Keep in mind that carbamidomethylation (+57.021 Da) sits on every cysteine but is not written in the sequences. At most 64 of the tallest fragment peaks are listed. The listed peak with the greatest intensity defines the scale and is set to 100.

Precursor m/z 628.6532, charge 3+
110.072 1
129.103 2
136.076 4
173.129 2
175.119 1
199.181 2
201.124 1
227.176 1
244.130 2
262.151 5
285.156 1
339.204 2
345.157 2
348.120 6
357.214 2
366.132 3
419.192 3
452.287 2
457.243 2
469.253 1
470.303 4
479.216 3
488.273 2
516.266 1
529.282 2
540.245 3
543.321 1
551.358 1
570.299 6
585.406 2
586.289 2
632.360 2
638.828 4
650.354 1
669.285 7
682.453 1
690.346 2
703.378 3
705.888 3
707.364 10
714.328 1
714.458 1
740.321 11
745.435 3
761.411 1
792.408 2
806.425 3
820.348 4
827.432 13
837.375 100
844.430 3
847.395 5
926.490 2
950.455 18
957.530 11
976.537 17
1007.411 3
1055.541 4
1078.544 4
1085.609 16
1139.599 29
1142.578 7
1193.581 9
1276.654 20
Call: DSYLVLDKLPAEYDSR (0.99)
Calculated monoisotopic mass: 1882.9313 Da; Share of listed intensity explained: 48%; Cleavages seen: 11 of 15; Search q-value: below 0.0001; Source protein: 26S protease regulatory subunit 6a, putative (BN1205_007470, A0A125YWY4); Position in protein: 143-158; Order taken from the database: D1-Y3, V5-L6, Y13-D14
Fragment assignments:
837.375 y7
950.455 y8
740.321 y6
1193.581 y10
669.285 y5
348.120 b3-H2O
262.151 y2
1078.544 y9
136.076 Y immonium
820.348 y7-NH3
540.245 y4
366.132 b3
479.216 b4
419.192 y7^2
703.378 y12^2
357.214 internal-LDK
244.130 internal-DK
175.119 y1
Probable second peptide in the scan: LSEVLQEYFK, 2+, precursor 628.33. Ions: b2 201.124, y3 457.243, y4 586.289, y6 827.432, y8 1055.541, y9 1142.578

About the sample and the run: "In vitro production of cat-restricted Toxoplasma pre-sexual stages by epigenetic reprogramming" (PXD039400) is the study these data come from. Organisms in this study: Homo sapiens and Toxoplasma gondii RH. Experimental condition: strain: RH AP2XII-1 mAID / AP2XI-2 mAID; material: infected human foreskin fibroblast cells; genotype: AP2XII-1 and AP2XI-2 conditional double knockdown (auxin-inducible degron); treatment: indole-3-acetic acid (AP2 depletion); time: 48 h; medium: DMEM with 10% fetal bovine serum. enzyme=trypsin. Which instrument? Q Exactive HF.